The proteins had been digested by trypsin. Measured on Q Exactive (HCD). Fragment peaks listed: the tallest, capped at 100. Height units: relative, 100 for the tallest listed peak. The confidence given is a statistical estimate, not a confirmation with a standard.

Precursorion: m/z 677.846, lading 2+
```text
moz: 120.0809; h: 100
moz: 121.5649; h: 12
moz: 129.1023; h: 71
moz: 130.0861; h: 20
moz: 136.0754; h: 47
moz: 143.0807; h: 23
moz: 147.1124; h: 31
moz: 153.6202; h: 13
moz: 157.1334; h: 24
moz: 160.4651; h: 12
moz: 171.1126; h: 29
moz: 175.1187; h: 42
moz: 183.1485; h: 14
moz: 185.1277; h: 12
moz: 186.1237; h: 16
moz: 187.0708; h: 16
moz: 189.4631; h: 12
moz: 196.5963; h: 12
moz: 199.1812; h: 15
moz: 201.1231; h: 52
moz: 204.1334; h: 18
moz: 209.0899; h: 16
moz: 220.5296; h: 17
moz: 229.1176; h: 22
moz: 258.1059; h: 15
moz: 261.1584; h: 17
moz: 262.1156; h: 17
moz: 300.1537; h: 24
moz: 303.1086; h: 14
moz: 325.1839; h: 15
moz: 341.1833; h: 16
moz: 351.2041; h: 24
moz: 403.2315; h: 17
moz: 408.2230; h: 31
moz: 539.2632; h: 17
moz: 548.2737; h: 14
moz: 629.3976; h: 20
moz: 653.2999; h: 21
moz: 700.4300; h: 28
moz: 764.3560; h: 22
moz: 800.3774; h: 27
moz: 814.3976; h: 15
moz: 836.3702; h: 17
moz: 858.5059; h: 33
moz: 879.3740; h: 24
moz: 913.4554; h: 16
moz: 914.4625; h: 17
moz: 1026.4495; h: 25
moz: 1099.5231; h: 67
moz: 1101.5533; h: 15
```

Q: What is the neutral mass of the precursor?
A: By the relation M = (m/z − 1.00728) × 2, M is 1353.677 Da.

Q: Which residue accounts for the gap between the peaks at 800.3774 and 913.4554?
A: They sit 113.0780 apart, and that matches leucine or isoleucine (L/I) (residue mass 113.0841).

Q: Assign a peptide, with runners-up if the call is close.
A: AAIGELFNMGFGK
Match confidence: 0.99

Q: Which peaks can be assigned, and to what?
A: {"147.1124": "y(1) +K", "204.1334": "y(2) +G", "351.2041": "y(3) +F", "408.2230": "y(4) +G", "539.2632": "y(5) +M", "653.2999": "y(6) +N", "800.3774": "y(7) +F", "913.4554": "y(8) +L", "1099.5231": "y(10) +GE", "143.0807": "b(2) +AA", "129.1023": "y(1)-H2O", "130.0861": "y(1)-NH3", "186.1237": "y(2)-H2O", "262.1156": "internal GFG", "300.1537": "internal IGE", "303.1086": "internal NMG", "120.0809": "imm(F)", "914.4625": "y(8) iso1"}

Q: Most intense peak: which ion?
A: For m/z 120.0809, the assignment is imm(F): the immonium ion of phenylalanine.

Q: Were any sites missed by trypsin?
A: None were missed.